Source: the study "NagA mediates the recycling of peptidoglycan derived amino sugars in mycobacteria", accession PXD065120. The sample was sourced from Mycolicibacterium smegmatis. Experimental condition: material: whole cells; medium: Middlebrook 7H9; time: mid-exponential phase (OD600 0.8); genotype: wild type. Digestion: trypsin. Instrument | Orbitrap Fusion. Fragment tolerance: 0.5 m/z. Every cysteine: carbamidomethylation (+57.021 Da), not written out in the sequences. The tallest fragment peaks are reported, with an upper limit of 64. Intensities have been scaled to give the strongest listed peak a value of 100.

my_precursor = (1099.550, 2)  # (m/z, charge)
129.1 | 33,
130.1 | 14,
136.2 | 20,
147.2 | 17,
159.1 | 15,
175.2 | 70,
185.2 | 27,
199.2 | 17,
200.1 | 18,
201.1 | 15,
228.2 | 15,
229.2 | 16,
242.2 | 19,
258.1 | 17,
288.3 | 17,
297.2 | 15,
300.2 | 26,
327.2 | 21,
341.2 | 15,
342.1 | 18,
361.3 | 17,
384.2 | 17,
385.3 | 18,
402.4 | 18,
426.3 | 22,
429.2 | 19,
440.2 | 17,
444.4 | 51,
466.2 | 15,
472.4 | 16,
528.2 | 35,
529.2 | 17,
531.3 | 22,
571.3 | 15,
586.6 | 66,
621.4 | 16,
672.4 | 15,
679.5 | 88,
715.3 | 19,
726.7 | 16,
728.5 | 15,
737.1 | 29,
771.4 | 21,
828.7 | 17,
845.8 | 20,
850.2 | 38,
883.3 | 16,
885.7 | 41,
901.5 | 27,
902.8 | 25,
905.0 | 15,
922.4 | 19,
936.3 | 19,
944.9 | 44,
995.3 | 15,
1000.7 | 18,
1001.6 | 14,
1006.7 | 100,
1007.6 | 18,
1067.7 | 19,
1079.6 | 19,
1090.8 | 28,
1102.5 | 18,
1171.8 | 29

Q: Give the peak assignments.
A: a2 at 159.1, y1 at 175.2, b3 at 300.2, y3-H2O at 426.3, b4 at 429.2, y3 at 444.4, y10²⁺ at 586.6, y5 at 672.4, y12²⁺ at 679.5, y13²⁺ at 737.1, y6 at 771.4, y15²⁺ at 850.2, y16²⁺ at 885.7, y8 at 1001.6, y18²⁺ at 1006.7, parent-H2O²⁺ at 1090.8, y10 at 1171.8

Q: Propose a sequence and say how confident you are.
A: ADLEAPEDADLGTEVLDLRR, 99%

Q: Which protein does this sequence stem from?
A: NAD(+) diphosphatase (MSMEG_1946, A0QTS4), residues 91 to 110.

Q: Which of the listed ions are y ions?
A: y1, y3, y5, y6, y8, y10, y12, y13, y15, y16 and y18.

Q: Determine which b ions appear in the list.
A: b3 and b4.